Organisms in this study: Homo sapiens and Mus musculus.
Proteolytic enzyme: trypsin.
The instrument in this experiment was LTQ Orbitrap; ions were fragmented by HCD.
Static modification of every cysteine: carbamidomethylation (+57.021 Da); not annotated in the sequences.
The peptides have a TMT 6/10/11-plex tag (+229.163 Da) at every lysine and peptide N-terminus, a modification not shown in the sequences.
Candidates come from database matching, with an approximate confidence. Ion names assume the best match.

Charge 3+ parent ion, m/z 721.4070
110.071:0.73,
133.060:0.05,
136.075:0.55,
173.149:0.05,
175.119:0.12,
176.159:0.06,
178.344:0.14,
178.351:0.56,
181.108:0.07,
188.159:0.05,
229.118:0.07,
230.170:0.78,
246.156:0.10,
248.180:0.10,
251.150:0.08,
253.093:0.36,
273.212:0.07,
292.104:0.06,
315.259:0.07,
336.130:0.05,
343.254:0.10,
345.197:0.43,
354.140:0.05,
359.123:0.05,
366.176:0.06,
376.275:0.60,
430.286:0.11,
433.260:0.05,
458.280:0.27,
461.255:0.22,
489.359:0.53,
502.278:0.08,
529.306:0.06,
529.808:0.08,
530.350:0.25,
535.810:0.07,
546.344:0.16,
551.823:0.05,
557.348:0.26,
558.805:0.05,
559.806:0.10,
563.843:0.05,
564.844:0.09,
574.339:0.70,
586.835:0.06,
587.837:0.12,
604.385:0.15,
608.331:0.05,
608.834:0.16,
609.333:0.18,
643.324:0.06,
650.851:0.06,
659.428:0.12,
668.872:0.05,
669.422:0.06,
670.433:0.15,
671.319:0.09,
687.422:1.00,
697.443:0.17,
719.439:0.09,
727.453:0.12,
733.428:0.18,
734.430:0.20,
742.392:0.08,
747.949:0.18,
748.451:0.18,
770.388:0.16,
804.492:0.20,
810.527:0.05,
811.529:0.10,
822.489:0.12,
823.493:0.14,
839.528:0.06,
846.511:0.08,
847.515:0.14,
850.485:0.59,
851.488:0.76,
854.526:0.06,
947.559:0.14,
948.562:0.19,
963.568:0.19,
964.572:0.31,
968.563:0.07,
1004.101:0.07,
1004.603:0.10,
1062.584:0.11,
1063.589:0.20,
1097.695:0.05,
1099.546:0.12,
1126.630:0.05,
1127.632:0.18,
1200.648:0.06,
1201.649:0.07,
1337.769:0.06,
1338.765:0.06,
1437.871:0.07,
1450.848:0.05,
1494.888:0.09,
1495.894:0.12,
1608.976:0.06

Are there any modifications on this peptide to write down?
No, there is none to report.

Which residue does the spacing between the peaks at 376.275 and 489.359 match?
Gap 113.084: leucine or isoleucine (L/I), residue mass 113.084.

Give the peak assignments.
110.071 Imm-H
136.075 Imm-Y
230.170 cleaved tag
336.130 int(HDT-H2O)
354.140 int(HDT)
366.176 int(LHD)
376.275 y1
433.260 a3
461.255 b3
489.359 y2
546.344 a4
574.339 b4
604.385 y3
608.331 b9²⁺
659.428 a5
687.422 b5
733.428 y4
822.489 a6
846.511 y5
850.485 b6
851.488 y12²⁺
947.559 y6
963.568 b7
1062.584 y7

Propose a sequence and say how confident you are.
SGSLLYLHDTLEDIK
Reliability: almost certain

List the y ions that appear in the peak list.
y1, y2, y3, y4, y5, y6, y7 and y12.

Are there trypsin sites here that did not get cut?
No, none.